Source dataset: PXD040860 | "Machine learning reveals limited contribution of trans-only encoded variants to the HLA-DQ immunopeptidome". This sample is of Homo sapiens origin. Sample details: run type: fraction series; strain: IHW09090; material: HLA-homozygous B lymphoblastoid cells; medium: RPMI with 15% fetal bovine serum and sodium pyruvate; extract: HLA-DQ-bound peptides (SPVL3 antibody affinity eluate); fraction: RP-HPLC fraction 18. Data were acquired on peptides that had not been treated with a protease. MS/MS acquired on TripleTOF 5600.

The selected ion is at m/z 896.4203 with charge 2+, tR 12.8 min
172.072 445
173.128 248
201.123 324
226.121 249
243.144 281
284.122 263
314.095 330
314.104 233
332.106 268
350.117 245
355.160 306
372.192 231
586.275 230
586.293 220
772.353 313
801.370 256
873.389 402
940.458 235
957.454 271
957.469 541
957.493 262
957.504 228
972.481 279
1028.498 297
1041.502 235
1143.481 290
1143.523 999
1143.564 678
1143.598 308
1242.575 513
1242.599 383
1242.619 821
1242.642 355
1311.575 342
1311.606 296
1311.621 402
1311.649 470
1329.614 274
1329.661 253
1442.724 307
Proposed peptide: GNVTADKDGVADVSIEDS
Reliability: almost certain
Mods: none; Elemental formula: C72H118N20O33; Calculated monoisotopic mass: 1790.8170 Da; Cleavages seen: 9 of 17; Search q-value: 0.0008; Stretches of unproven order: G1-N2, V3-T4, A5-D8, G9-V10, E16-S18
Fragment annotation: 172.07 (b2) | 243.14 (a3) | 332.11 (y3-H2O) | 350.12 (y3) | 355.16 (b4-NH3) | 372.19 (b4) | 801.37 (b8) | 957.47 (b10) | 1028.50 (b11) | 1143.52 (b12) | 1242.60 (b13) | 1311.62 (b14-H2O) | 1329.61 (b14) | 1442.72 (b15)